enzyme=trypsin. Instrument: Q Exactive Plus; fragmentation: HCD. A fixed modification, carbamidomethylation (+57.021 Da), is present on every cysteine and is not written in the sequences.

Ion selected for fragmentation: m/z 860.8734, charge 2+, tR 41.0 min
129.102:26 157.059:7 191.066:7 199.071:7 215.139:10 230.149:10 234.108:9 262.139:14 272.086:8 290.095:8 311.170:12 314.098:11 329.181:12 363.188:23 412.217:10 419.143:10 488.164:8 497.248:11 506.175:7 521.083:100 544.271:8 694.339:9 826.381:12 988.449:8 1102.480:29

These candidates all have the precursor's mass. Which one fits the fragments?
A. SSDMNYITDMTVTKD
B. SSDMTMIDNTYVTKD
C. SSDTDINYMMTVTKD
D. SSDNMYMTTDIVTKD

Option C. In terms of matched b and y ions, the counts are 4 for A, 3 for B, 7 for C and 3 for D.

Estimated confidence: 99%
Explained peaks: 157.059 -> b2-H2O+; 262.139 -> y2+; 272.086 -> b3-H2O+; 290.095 -> b3+; 363.188 -> y3+; 488.164 -> b5-H2O+; 506.175 -> b5+; 694.339 -> y6+; 988.449 -> y8+; 1102.480 -> y9+